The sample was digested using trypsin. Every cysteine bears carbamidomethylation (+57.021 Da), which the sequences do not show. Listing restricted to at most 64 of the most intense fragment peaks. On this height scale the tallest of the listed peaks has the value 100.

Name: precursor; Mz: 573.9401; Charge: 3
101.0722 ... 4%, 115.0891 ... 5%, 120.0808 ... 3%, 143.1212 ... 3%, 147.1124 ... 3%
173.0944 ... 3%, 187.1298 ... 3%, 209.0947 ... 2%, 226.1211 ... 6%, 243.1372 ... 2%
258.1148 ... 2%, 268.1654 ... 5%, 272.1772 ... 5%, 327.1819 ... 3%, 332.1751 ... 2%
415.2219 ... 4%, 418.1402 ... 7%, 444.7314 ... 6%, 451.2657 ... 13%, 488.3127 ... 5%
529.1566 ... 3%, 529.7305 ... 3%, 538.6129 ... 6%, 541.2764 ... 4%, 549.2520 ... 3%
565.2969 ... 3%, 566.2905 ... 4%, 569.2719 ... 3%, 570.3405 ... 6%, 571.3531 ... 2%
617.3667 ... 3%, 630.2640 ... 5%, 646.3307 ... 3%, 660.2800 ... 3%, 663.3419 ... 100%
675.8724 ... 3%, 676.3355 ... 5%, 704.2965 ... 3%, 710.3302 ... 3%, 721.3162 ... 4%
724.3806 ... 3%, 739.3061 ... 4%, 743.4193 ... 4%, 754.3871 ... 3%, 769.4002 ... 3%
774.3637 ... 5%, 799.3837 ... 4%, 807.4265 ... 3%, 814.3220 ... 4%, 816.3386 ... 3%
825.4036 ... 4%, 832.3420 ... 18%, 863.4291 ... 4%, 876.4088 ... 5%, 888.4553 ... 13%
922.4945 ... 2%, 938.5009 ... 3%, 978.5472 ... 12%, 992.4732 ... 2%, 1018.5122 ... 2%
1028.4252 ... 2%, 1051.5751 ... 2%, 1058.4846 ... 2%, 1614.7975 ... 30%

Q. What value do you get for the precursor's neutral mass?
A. That works out to 1718.798 Da: (m/z − 1.00728) × 3.

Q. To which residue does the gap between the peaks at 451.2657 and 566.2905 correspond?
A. Between the peaks lies a gap of 115.0248, matching aspartate (D), for which the residue mass is 115.0269.

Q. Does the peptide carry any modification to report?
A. The answer is no.

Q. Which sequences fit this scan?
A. ATIECEQPQPDLYR
Probability: 0.90

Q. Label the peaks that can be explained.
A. 451.2657 is y3 | 566.2905 is y4 | 663.3419 is y5 | 332.1751 is y5²⁺ | 888.4553 is y7 | 444.7314 is y7²⁺ | 774.3637 is y12²⁺ | 173.0944 is b2 | 415.2219 is b4 | 704.2965 is b6 | 832.3420 is b7 | 549.2520 is y4-NH3 | 646.3307 is y5-NH3 | 268.1654 is b3-H2O | 814.3220 is b7-H2O | 226.1211 is internal QP | 243.1372 is internal IE | 418.1402 is internal CEQ | 101.0722 is Q immonium

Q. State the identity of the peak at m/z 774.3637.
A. The ion at m/z 774.3637 is y12²⁺, corresponding to the last 12 residues (IECEQPQPDLYR), charge 2+.

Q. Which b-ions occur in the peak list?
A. b2, b4, b6 and b7.